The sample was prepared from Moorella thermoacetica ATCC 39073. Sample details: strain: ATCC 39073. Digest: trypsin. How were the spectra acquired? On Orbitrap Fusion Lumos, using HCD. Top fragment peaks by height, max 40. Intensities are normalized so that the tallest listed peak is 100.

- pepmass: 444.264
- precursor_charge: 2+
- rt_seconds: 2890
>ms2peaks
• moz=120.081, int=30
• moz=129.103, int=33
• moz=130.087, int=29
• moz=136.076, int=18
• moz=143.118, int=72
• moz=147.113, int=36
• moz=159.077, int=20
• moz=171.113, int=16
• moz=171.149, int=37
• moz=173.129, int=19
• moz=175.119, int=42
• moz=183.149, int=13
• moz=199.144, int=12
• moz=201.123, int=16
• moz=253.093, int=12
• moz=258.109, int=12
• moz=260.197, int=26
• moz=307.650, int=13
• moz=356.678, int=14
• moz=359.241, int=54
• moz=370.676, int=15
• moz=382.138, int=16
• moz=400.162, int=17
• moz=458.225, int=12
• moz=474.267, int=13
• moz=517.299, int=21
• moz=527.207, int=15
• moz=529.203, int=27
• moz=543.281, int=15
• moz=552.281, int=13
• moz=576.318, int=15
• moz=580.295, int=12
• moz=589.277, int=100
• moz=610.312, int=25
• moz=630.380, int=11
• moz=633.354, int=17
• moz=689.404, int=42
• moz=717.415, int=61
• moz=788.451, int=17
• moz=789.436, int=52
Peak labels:
- 147.113: y1
- 260.197: y2
- 517.299: y4
- 630.380: y5
- 717.415: y6
- 171.113: b2
- 129.103: y1-H2O
- 130.087: y1-NH3
- 143.118: a2
- 458.225: internal SLEQ
Candidate peptides:
- GLSLEQLK, secure, 99%
Chemical formula: C39H70N10O13
Calculated mass: 886.5124 Da
Matched intensity: 31%
Backbone bonds with an ion: 5 of 7
Measured neutral mass: 886.513 Da
Stretches of unproven order: G1-L2, E5-Q6